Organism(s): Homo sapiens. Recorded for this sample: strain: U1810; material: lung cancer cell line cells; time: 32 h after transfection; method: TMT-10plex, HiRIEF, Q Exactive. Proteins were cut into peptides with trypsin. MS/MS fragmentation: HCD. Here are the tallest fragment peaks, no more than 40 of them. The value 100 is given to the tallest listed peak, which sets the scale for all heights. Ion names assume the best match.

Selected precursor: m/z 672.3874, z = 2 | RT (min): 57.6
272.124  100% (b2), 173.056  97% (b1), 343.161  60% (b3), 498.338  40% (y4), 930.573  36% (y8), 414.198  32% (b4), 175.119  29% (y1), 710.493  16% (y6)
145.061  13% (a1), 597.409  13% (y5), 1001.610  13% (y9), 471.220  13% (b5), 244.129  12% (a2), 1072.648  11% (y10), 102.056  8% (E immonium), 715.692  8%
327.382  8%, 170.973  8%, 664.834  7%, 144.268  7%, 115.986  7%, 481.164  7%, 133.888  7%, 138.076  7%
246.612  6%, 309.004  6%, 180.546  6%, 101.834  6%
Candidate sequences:
- (+43.01)-EVAAGYLVPLLR: 99%
Modified residues: carbamylation on the N-terminus
Error: -0.5 ppm